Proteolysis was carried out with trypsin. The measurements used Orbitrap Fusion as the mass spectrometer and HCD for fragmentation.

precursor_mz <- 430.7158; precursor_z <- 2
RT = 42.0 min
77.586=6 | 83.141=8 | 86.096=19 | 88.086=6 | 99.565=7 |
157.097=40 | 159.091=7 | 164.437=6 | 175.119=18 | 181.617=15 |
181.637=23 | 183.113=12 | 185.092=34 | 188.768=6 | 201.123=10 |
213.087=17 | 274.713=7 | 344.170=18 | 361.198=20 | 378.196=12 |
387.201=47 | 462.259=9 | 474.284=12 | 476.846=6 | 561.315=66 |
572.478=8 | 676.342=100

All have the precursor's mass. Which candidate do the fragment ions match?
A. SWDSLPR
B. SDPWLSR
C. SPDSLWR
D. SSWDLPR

SPDSLWR, choice C. Counting the matched b and y ions gives 2 for A, 3 for B, 7 for C and 2 for D.

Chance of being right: 99%
Peak identities:
  676.342 y5
  561.315 y4
  387.201 y6²⁺
  157.097 a2
  185.092 b2
  361.198 y2
  86.096 imm L/I
  175.119 y1
  344.170 y2-NH3
  213.087 internal PD
  378.196 y6-H2O²⁺
  474.284 y3
  183.113 internal SL-H2O
  201.123 internal SL
  159.091 imm W